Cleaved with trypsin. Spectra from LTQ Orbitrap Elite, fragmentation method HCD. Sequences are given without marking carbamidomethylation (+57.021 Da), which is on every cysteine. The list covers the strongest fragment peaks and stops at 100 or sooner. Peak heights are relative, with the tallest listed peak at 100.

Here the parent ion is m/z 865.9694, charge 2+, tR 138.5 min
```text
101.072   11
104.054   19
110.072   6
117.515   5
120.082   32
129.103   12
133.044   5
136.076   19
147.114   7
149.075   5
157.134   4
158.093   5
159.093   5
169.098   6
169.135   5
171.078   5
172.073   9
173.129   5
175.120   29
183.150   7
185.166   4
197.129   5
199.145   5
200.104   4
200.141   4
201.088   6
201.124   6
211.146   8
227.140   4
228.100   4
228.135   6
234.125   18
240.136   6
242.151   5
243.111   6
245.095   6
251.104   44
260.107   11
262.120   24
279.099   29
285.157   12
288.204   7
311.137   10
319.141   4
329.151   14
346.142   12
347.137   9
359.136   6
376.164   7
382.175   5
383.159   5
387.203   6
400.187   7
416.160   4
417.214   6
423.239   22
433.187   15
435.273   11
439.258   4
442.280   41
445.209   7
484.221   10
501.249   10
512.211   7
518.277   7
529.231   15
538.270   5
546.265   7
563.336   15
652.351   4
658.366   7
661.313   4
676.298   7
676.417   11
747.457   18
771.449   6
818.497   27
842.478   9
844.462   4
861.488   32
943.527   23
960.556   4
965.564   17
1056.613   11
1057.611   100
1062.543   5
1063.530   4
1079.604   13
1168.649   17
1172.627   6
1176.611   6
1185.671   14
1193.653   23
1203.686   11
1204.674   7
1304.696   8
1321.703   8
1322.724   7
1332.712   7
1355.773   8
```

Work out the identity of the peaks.
imm. Q 101.072, imm. F 120.082, y1-NH3 158.093, y1 175.120, a2 234.125, b2-NH3 245.095, b2 262.120, internal-NGL 285.157, internal-FNG 319.141, b3-NH3 359.136, b3 376.164, b4-NH3 416.160, y3 423.239, b4 433.187, internal-PLID 439.258, y4 538.270, y7-NH3 844.462, y7 861.488, y8-NH3 943.527, y8 960.556, y9 1057.611, y10-NH3 1168.649, y10 1185.671, y12 1355.773

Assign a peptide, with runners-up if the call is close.
NFNGLQPVPLIDFTR [0.99]
Likely co-fragmented peptide: DYMQNNFAAIQFLR/2 at m/z 865.92, with b2 279.099, y2 288.204, y3 435.273, y4 563.336, y5 676.417, y6 747.457, y7 818.497, y8 965.564, y9 1079.604, y10 1193.653, y11 1321.703